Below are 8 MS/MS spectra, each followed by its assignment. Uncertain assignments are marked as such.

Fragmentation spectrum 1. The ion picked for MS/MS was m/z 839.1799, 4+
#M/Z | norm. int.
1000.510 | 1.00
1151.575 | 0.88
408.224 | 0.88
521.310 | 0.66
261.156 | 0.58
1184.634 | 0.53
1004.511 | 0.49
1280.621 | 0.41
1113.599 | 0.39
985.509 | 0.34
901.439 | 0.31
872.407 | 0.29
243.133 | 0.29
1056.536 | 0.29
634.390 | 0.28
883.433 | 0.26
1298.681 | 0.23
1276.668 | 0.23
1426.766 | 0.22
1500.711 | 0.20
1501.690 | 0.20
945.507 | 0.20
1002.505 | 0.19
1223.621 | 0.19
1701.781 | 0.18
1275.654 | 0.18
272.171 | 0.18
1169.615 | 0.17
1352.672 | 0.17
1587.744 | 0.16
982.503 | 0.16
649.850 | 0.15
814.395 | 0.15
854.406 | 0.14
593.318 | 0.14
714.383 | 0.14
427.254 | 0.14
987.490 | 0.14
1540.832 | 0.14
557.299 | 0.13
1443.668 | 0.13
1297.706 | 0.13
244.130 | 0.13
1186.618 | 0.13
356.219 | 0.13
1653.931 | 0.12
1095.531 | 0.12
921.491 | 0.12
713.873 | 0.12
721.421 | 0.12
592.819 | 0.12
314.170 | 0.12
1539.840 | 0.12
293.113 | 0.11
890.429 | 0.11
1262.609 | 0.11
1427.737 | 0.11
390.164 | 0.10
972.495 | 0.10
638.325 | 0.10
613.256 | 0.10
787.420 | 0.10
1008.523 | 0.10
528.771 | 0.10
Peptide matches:
  KPPTFGDASVIALELLNSGYEFD[-18.0106]EGSIIFNK (60%)
  KPPTFGDASVIALELLNSGYEFDE[-18.0106]GSIIFNK (25%)
These differ only in where the modification sits.
Annotated peaks (best match): [(243.133, "int. LE"), (244.130, "y(2)-17"), (261.156, "y(2)"), (293.113, "int. YE"), (314.170, "int. ALE"), (356.219, "int. LEL"), (408.224, "y(3)"), (427.254, "int. IALE"), (521.310, "y(4)"), (557.299, "b(11)(2+)"), (592.819, "b(12)(2+)"), (593.318, "b(12)(2+) M+1"), (634.390, "y(5)"), (713.873, "b(14)(2+)"), (721.421, "y(6)"), (814.395, "b(8)"), (883.433, "b(9)-18"), (901.439, "b(9)"), (982.503, "b(10)-18"), (987.490, "y(9)-17"), (1000.510, "b(10)"), (1004.511, "y(9)"), (1113.599, "b(11)"), (1151.575, "y(10)"), (1184.634, "b(12)"), (1262.609, "y(11)-18"), (1280.621, "y(11)"), (1297.706, "b(13)"), (1426.766, "b(14)"), (1443.668, "y(12)"), (1500.711, "y(13)"), (1539.840, "b(15)"), (1540.832, "b(15) M+1"), (1587.744, "y(14)"), (1701.781, "y(15)")]

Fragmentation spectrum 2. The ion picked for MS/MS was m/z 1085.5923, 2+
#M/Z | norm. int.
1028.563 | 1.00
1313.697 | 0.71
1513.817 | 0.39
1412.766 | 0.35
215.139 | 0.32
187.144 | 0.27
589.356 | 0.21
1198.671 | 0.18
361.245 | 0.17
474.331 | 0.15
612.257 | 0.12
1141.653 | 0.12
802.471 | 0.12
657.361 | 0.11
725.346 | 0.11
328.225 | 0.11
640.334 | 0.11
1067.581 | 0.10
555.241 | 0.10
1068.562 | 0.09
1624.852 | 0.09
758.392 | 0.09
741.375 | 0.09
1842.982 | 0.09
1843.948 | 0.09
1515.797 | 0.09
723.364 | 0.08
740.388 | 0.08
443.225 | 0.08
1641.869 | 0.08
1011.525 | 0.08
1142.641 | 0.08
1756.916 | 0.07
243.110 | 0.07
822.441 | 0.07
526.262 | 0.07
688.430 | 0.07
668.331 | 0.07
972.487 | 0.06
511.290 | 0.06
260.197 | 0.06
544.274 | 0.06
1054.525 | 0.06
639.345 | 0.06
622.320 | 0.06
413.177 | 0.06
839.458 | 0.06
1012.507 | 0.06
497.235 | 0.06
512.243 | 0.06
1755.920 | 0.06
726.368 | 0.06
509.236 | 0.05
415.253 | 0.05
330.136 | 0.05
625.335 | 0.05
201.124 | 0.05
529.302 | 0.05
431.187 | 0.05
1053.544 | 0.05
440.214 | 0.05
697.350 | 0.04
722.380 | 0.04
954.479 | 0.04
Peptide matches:
  TILSNQTVD[+57.0215]IPENVDITLK (55%)
  TILSNQTVDIPE[+57.0215]NVDITLK (10%)
These differ only in where the modification sits.
Annotated peaks (best match): [(187.144, "a(2)"), (201.124, "int. LS"), (215.139, "b(2)"), (243.110, "int. NQ"), (260.197, "y(2)"), (328.225, "b(3)"), (361.245, "y(3)"), (415.253, "b(4)"), (431.187, "int. SNQT"), (440.214, "int. PENV"), (443.225, "int. LSNQ"), (474.331, "y(4)"), (511.290, "b(5)-18"), (529.302, "b(5)"), (555.241, "int. PENVD"), (589.356, "y(5)"), (639.345, "b(6)-18"), (640.334, "b(6)-17"), (657.361, "b(6)"), (668.331, "int. PENVDI"), (688.430, "y(6)"), (740.388, "b(7)-18"), (741.375, "b(7)-17"), (802.471, "y(7)"), (839.458, "b(8)-18"), (1011.525, "b(9)-18"), (1012.507, "b(9)-17"), (1028.563, "y(9)"), (1141.653, "y(10)"), (1313.697, "y(11)"), (1412.766, "y(12)"), (1513.817, "y(13)"), (1624.852, "y(14)-17"), (1641.869, "y(14)"), (1755.920, "y(15)"), (1756.916, "y(15) M+1")]

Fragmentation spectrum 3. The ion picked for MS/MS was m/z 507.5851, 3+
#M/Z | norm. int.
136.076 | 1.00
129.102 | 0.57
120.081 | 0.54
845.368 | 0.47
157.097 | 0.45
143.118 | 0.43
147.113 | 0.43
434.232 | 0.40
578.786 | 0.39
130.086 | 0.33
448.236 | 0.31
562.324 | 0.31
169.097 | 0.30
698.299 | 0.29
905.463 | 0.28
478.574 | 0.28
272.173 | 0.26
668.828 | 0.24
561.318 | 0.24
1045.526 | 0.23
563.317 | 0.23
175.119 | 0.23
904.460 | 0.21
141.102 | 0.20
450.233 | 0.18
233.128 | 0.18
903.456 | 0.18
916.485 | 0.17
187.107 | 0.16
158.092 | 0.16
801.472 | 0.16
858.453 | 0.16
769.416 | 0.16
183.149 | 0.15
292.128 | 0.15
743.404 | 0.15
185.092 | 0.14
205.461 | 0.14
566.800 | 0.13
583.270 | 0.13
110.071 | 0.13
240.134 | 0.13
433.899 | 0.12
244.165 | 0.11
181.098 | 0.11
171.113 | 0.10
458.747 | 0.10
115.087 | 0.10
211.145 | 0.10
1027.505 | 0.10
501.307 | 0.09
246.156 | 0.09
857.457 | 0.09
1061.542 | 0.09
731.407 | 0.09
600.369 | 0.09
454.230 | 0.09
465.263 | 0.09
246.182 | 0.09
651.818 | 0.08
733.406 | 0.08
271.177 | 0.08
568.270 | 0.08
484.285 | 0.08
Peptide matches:
  SPYQEFTDH[+57.0215]LVK (55%)
  SPYQEFTD[+57.0215]HLVK (15%)
These differ only in where the modification sits.
Annotated peaks (best match): [(110.071, "immonium H"), (120.081, "immonium F"), (129.102, "y(1)-18"), (130.086, "y(1)-17"), (136.076, "immonium Y"), (147.113, "y(1)"), (157.097, "a(2)"), (185.092, "b(2)"), (246.182, "y(2)"), (450.233, "y(7)-17(2+)"), (458.747, "y(7)(2+)"), (478.574, "y(11)(3+)"), (578.786, "y(9)-17(2+)"), (668.828, "y(10)(2+)"), (769.416, "y(6)"), (916.485, "y(7)"), (1045.526, "y(8)")]

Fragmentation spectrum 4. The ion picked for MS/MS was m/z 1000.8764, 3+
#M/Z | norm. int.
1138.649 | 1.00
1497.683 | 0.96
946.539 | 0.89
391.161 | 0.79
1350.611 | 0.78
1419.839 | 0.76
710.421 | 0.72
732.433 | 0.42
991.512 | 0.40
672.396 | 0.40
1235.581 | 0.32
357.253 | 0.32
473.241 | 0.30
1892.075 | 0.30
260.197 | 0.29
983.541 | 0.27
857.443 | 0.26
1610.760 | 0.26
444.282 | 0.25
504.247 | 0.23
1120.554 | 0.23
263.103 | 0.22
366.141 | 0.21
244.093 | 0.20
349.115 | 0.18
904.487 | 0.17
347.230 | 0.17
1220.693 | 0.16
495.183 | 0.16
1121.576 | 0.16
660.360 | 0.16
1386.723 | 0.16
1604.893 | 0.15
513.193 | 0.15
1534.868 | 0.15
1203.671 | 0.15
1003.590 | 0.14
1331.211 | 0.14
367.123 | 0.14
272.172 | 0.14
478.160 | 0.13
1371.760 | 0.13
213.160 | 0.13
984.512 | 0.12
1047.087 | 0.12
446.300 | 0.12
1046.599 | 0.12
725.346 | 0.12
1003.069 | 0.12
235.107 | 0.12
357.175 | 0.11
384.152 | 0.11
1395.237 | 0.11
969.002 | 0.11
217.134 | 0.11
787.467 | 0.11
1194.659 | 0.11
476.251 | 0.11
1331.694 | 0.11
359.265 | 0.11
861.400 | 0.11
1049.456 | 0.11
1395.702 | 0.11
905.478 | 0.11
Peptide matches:
  LVQN[-17.0265]GTEPSSLPFLDPNARPLVPEVSIK (20%)
  LVQ[-17.0265]NGTEPSSLPFLDPNARPLVPEVSIK (15%)
These differ only in where the modification sits.
Annotated peaks (best match): [(213.160, "b(2)"), (260.197, "y(2)"), (347.230, "y(3)"), (384.152, "int. QN[-17.0265]GT"), (446.300, "y(4)"), (473.241, "int. PFLD"), (672.396, "y(6)"), (710.421, "y(13)(2+)"), (725.346, "b(7)"), (946.539, "y(17)(2+)"), (1003.069, "y(18)(2+)"), (1046.599, "y(19)(2+)"), (1138.649, "y(21)(2+)"), (1194.659, "y(22)-17(2+)"), (1419.839, "y(13)"), (1534.868, "y(14)"), (1892.075, "y(17)")]

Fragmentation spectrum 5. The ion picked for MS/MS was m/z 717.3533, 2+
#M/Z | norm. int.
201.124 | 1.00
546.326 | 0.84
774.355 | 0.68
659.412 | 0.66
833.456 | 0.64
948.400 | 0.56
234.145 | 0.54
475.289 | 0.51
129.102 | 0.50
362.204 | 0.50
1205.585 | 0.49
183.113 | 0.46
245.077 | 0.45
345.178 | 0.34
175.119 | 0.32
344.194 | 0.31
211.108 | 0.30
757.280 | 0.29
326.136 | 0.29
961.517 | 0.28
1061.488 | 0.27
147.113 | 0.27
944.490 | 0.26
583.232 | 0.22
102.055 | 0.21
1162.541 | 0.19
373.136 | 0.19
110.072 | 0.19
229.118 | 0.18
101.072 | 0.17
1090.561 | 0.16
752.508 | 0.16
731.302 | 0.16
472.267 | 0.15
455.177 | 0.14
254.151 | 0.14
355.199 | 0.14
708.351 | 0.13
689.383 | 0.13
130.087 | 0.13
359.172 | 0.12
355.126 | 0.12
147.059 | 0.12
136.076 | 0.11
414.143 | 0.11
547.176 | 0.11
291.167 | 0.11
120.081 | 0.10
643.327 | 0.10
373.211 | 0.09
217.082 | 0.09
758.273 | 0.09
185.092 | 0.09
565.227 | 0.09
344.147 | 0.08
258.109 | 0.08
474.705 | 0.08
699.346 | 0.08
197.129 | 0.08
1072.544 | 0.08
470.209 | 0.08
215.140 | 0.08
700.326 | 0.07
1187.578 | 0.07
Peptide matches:
  GTLTLC[+71.0371]PYHSDR (40%)
Annotated peaks: [(110.072, "immonium H"), (136.076, "immonium Y"), (175.119, "y(1)"), (254.151, "b(3)-18"), (355.199, "b(4)-18"), (359.172, "y(3)-18"), (373.211, "b(4)"), (474.705, "y(7)(2+)"), (708.351, "prec-18(2+)"), (774.355, "y(6)"), (948.400, "y(7)"), (1061.488, "y(8)"), (1162.541, "y(9)")]

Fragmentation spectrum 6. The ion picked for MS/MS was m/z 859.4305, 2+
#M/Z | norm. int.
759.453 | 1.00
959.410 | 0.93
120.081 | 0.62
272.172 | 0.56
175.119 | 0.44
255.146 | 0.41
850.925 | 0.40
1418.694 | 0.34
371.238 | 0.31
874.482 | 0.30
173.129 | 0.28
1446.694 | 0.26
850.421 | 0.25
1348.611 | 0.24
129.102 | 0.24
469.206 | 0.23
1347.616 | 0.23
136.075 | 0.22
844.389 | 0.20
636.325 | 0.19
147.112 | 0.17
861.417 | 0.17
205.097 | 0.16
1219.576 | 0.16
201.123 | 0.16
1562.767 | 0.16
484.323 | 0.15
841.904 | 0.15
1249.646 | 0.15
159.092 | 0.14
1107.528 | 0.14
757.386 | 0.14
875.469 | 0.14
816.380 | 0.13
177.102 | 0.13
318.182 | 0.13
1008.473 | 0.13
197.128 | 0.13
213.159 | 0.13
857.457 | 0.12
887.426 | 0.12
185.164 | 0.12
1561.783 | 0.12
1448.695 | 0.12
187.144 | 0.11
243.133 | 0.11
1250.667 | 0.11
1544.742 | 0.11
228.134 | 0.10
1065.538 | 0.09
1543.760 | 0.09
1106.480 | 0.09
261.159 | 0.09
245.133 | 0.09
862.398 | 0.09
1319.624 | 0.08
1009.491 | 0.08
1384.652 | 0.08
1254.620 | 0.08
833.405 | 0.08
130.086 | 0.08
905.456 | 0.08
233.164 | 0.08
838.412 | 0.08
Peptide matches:
  GFLEFVEDFIQVPR with a sodium ion in place of a proton (+21.982 Da) (unlocalised) (90%)
Annotated peaks: [(120.081, "immonium F"), (175.119, "y(1)"), (177.102, "a(2)"), (197.128, "int. VP"), (205.097, "b(2)"), (228.134, "int. QV"), (233.164, "int. FL-28"), (255.146, "y(2)-17"), (261.159, "int. FL"), (272.172, "y(2)"), (318.182, "b(3)"), (371.238, "y(3)"), (469.206, "b(4)"), (757.386, "y(12)(2+)"), (759.453, "y(6)"), (844.389, "b(7)"), (850.421, "prec-18(2+)"), (850.925, "prec-17(2+)"), (857.457, "y(7)-17"), (874.482, "y(7)"), (959.410, "b(8)"), (1106.480, "b(9)"), (1219.576, "b(10)"), (1249.646, "y(10)"), (1319.624, "a(11)"), (1347.616, "b(11)"), (1348.611, "b(11) M+1"), (1418.694, "a(12)"), (1446.694, "b(12)"), (1543.760, "b(13)")]

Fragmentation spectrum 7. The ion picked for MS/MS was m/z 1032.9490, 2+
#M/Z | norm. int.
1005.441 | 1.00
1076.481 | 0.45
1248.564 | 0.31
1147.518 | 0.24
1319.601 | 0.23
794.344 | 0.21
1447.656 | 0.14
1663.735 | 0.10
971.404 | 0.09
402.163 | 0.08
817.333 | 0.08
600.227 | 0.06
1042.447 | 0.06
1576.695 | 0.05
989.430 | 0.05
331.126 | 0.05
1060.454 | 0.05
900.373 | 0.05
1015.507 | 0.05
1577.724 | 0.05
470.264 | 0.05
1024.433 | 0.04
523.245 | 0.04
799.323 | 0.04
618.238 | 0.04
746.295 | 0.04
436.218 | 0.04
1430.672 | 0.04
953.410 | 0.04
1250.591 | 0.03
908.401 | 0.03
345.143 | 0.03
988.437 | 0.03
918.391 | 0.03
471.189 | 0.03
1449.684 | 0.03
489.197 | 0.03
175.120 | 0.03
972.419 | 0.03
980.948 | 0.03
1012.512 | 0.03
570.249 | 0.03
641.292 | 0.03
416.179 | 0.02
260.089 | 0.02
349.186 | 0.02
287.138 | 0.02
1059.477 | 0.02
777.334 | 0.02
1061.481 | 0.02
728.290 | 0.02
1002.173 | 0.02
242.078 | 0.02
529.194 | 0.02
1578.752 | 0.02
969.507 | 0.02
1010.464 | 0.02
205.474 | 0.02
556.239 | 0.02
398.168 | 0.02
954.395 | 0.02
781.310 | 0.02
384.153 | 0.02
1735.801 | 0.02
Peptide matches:
  DSGAASEQATAAPNPC[+71.0371]SSSSR (75%)
Annotated peaks: [(175.120, "y(1)"), (242.078, "b(3)-18"), (260.089, "b(3)"), (331.126, "b(4)"), (345.143, "int. SEQ"), (349.186, "y(3)"), (384.153, "b(5)-18"), (402.163, "b(5)"), (416.179, "int. ASEQ"), (436.218, "y(4)"), (471.189, "b(6)-18"), (489.197, "b(6)"), (523.245, "y(5)"), (600.227, "b(7)-18"), (618.238, "b(7)"), (728.290, "b(8)-18"), (746.295, "b(8)"), (794.344, "y(7)"), (799.323, "b(9)-18"), (817.333, "b(9)"), (900.373, "b(10)-18"), (908.401, "y(8)"), (918.391, "b(10)"), (971.404, "b(11)-18"), (989.430, "b(11)"), (1005.441, "y(9)"), (1024.433, "prec-17(2+)"), (1042.447, "b(12)-18"), (1060.454, "b(12)"), (1076.481, "y(10)"), (1147.518, "y(11)"), (1248.564, "y(12)"), (1319.601, "y(13)"), (1447.656, "y(14)"), (1576.695, "y(15)"), (1663.735, "y(16)")]

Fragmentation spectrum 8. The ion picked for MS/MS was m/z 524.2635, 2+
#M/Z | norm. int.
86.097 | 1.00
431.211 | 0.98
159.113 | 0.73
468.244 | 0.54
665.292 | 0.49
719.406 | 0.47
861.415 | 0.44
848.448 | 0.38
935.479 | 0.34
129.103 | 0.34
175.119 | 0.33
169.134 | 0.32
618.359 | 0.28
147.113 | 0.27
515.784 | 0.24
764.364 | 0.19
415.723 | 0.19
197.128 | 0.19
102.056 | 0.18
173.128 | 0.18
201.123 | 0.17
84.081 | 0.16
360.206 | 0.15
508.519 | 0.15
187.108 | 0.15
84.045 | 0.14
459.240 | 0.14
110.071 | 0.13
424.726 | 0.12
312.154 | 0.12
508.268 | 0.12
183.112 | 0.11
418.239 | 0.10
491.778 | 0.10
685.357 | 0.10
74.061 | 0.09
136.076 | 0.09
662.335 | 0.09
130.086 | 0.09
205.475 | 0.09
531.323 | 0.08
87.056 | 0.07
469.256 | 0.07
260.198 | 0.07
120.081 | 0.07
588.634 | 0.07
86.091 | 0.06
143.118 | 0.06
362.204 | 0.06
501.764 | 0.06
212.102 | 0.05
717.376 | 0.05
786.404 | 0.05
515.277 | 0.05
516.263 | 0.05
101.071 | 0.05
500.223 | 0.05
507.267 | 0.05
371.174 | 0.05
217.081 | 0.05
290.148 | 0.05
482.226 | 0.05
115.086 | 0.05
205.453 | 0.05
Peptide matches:
  SVPVC[+71.0371]ESQK (75%)
Annotated peaks: [(84.045, "immonium E-18"), (84.081, "immonium K-17"), (101.071, "immonium Q"), (102.056, "immonium E"), (129.103, "y(1)-18"), (130.086, "y(1)-17"), (147.113, "y(1)"), (159.113, "a(2)"), (187.108, "b(2)"), (362.204, "y(3)"), (371.174, "int. PVC[+71.0371]"), (431.211, "y(7)(2+)"), (665.292, "y(5)"), (764.364, "y(6)"), (861.415, "y(7)")]

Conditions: The sample comes from Homo sapiens. Whole-cell lysates of DIPG cells immunoprecipitated with anti-Flag affinity gel, eluates run on SDS-PAGE, Coomassie-stained bands excised, in-gel digested and analysed by LC-MS/MS on a Q Exactive HF; database search against human UniProt at 1% FDR. Recorded for this sample: material: anti-Flag immunoprecipitate from whole-cell lysate; extract: Flag affinity pull-down, SDS-PAGE gel bands. Digestion protease: trypsin. Fragmentation was carried out by HCD, with Q Exactive HF as the instrument.